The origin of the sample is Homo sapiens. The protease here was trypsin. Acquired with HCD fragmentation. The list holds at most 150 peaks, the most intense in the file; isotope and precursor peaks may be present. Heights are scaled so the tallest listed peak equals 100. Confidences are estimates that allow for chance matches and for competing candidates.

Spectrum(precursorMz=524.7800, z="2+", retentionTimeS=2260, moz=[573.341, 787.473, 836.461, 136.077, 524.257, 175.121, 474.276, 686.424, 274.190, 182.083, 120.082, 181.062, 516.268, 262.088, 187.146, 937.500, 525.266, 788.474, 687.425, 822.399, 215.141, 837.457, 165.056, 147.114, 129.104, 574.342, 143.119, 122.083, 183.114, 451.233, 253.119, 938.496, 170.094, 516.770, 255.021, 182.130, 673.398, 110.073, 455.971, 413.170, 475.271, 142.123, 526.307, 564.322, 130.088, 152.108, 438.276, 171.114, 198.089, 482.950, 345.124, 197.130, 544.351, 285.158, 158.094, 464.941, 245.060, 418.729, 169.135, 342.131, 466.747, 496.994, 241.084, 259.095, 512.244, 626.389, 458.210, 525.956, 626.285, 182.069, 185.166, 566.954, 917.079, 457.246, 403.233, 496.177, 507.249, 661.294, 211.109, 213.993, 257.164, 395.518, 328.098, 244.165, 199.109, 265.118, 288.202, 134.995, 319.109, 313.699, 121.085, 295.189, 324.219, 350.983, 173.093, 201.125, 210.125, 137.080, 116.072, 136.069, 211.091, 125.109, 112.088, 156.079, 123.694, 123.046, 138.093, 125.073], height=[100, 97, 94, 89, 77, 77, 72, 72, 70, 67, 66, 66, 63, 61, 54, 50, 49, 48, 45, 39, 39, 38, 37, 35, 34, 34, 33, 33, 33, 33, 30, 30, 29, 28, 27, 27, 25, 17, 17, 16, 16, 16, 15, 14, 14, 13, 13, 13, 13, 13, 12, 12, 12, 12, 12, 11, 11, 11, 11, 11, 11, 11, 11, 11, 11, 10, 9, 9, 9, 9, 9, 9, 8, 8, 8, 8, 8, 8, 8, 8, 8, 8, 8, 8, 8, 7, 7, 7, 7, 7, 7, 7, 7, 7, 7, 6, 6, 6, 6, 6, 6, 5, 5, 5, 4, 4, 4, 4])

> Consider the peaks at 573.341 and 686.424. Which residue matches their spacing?
The separation is 113.083, consistent with leucine or isoleucine (L/I) at residue mass 113.084.

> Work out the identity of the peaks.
[(112.088, "imm(R-NH3)"), (158.094, "y1-NH3+"), (175.121, "y1+"), (198.089, "b2-CH4SO+"), (245.060, "b2-NH3+"), (257.164, "y2-NH3+"), (262.088, "b2+"), (274.190, "y2+"), (345.124, "b3-H2O+"), (403.233, "y3+"), (457.246, "y4-NH3+"), (458.210, "b4-H2O+"), (474.276, "y4+"), (516.268, "parent-NH3++"), (516.770, "parent-NH3++ iso1"), (573.341, "y5+"), (574.342, "y5+ iso1"), (686.424, "y6+"), (687.425, "y6+ iso1"), (787.473, "y7+"), (788.474, "y7+ iso1")]

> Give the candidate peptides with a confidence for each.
{"NM(ox)TLVAEVR": "99%"}

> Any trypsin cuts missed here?
No, none.

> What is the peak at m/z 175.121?
m/z 175.121 is identified as y1+, representing the last residue (R), charge 1+.

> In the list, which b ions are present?
b2.